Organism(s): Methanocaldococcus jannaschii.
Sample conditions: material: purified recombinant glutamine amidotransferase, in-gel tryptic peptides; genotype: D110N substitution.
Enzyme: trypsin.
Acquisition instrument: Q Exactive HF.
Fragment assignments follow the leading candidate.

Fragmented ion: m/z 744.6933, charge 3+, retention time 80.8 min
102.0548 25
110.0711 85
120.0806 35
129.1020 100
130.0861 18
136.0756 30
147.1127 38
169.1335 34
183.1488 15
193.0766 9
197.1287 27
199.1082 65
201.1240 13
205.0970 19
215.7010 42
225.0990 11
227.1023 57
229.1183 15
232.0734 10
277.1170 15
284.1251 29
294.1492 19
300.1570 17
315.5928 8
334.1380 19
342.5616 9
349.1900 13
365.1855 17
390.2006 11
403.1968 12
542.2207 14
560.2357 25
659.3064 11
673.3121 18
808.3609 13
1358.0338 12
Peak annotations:
ion	m/z
y1	147.1127
y2	294.1492
y3	365.1855
b2	197.1287
b6	659.3064
y1-18	129.1020
y1-17	130.0861
a2	169.1335
int. PEG	284.1251
int. VEA	300.1570
int. EGF	334.1380
int. FEI	390.2006
int. PEGFE	560.2357
imm(E)	102.0548
imm(H)	110.0711
imm(F)	120.0806
Possible identities:
1. VPEGFEILAHSDICQVEAM[Oxidation]K [0.75]
2. VPEGFEILAH[Oxidation]SDICQVEAMK [0.10]
3. something else [0.15]
The peaks do not settle the modification site.
Measured neutral mass: 2231.058 Da